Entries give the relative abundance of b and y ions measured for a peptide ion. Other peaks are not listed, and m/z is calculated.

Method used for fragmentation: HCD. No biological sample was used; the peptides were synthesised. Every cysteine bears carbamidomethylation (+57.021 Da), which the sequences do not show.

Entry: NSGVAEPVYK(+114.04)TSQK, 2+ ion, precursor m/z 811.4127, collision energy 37
147.113 4 y1
202.082 100 b2
259.104 69 b3
275.171 3 y2
358.172 20 b4
362.203 12 y3
429.209 9 b5
463.251 31 y4
532.790 7 y8^2
705.389 29 y5
754.391 4 y13^2
868.452 42 y6
967.521 7 y7
1064.573 84 y8
1193.616 12 y9
1264.653 24 y10

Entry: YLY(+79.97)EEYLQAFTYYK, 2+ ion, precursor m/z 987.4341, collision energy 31
147.113 15 y1
277.155 64 b2
310.176 32 y2
473.239 28 y3
520.184 100 b3
574.287 57 y4
649.227 18 b4
721.356 43 y5
778.270 42 b5
792.393 76 y6
920.451 60 y7
941.333 32 b6
1033.535 49 y8
1196.599 44 y9
1325.641 28 y10
1454.684 31 y11
1697.714 41 y12

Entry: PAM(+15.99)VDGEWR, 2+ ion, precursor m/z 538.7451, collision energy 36
169.097 67 b2
175.119 19 y1
316.133 53 b3
361.198 71 y2
415.201 5 b4
454.700 2 y7^2
490.241 1 y3
530.228 7 b5
547.262 100 y4
662.289 76 y5
761.358 80 y6
908.393 30 y7
979.430 34 y8

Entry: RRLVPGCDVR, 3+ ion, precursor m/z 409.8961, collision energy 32
157.108 6 b2^2
175.119 15 y1
213.650 3 b3^2
263.185 3 b4^2
274.187 84 y2
275.126 2 y4^2
340.222 2 b6^2
352.163 9 y6^2
420.237 6 b7^2
477.751 100 b8^2
527.285 2 b9^2
536.290 3 y9^2
549.245 4 y4
606.266 14 y5
703.319 20 y6
802.388 3 y7

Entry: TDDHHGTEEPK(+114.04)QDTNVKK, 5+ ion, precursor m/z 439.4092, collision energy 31
147.113 74 y1
187.642 10 y3^2
217.082 53 b2
244.663 5 y4^2
275.208 83 y2
278.156 6 y7^3
295.187 77 y5^2
332.128 15 b6^2
352.701 41 y6^2
374.276 59 y3
382.652 34 b7^2
391.219 38 y9^3
416.730 37 y7^2
447.173 98 b8^2
454.529 6 b11^3
469.168 8 b4
488.319 67 y4
511.694 100 b9^2
537.799 18 y8^2
560.221 45 b10^2
569.240 28 b14^3
586.325 65 y9^2
589.367 57 y5
606.227 18 b5
663.248 17 b6
704.394 60 y6
764.296 9 b7
832.452 31 y7
893.338 27 b8
1022.381 51 b9

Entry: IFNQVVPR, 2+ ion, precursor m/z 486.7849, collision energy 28
175.119 9 y1
261.160 21 b2
272.172 29 y2
299.687 1 y5^2
356.709 7 y6^2
371.240 29 y3
375.203 6 b3
430.243 7 y7^2
470.309 38 y4
503.261 5 b4
598.367 26 y5
602.330 5 b5
701.398 1 b6
712.410 100 y6
859.478 34 y7

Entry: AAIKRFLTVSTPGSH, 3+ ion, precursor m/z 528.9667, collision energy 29
143.081 19 b2
156.077 77 y1
199.095 13 y4^2
243.109 13 y2
249.619 3 y5^2
256.166 3 b3
300.130 6 y3
397.183 100 y4
400.761 10 b7^2
451.285 16 b8^2
498.231 16 y5
500.819 19 b9^2
544.335 6 b10^2
585.263 39 y6
594.859 10 b11^2
601.320 10 y11^2
665.367 26 y12^2
671.896 3 b13^2
684.331 13 y7
715.412 6 b14^2
721.909 23 y13^2
757.428 3 y14^2
785.379 10 y8
800.514 6 b7
901.562 3 b8
1188.710 3 b11

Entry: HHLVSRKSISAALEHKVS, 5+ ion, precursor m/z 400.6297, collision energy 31
106.050 42 y1
138.066 11 b2^2
194.608 1 b3^2
205.118 8 y2
235.640 17 y4^2
244.142 3 b4^2
275.125 100 b2
300.161 5 y5^2
315.851 5 b8^3
333.213 29 y3
353.545 4 b9^3
356.703 13 y6^2
382.556 5 b10^3
388.209 36 b3
392.222 26 y7^2
406.235 12 b11^3
423.910 4 y12^3
427.740 14 y8^2
429.756 7 b7^2
429.914 7 b12^3
470.272 43 y4
471.256 18 y9^2
473.272 12 b8^2
475.944 2 y13^3
487.278 6 b4
504.955 7 y14^3
529.815 4 b9^2
537.977 2 y15^3
556.309 4 b15^3
573.331 10 b10^2
599.008 3 b16^3
599.315 19 y5
608.849 15 b11^2
635.362 4 y12^2
644.368 21 b12^2
712.399 11 y6
713.412 6 y13^2
730.411 5 b6
765.431 3 b14^2
783.436 6 y7
854.473 3 y8

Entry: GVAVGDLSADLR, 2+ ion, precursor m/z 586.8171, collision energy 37
157.097 54 b2
175.119 14 y1
228.134 67 b3
288.203 100 y2
327.203 2 b4
403.230 6 y3
474.267 6 y4
561.299 23 y5
674.383 56 y6
789.410 13 y7
846.432 84 y8
945.500 23 y9
1016.537 17 y10

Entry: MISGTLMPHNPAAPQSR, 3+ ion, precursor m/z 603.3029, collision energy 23
245.132 18 b2
332.164 2 b3
487.262 3 y4
489.249 2 y9^2
490.233 2 b5
537.776 11 y10^2
541.760 1 b10^2
558.299 2 y5
603.317 69 b6
659.838 5 y12^2
710.362 3 y13^2
726.389 6 y7
738.872 9 y14^2
773.879 6 b15^2
782.388 100 y15^2
838.930 7 y16^2
840.432 2 y8
1074.544 4 y10

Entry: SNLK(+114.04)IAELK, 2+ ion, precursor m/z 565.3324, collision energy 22
147.113 34 y1
202.082 73 b2
260.197 62 y2
315.166 27 b3
389.239 34 y3
460.277 63 y4
464.795 87 y7^2
521.816 16 y8^2
557.304 94 b4
573.361 100 y5
670.388 35 b5
741.425 28 b6
815.499 90 y6
870.468 48 b7
928.583 59 y7
983.552 32 b8

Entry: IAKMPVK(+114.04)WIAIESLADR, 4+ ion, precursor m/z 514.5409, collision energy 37
175.119 56 y1
185.128 26 b2
237.637 4 y4^2
290.146 16 y2
313.223 10 b3
361.183 94 y3
441.765 2 b7^2
444.264 30 b4
474.267 33 y4
534.805 5 b8^2
541.317 4 b5
561.299 100 y5
591.347 4 b9^2
626.865 4 b10^2
640.385 7 b6
683.407 2 b11^2
690.342 62 y6
803.426 16 y7
874.463 14 y8
882.523 7 b7
883.505 3 b15^2
987.547 4 y9
1068.602 12 b8
1181.686 3 b9
1252.724 4 b10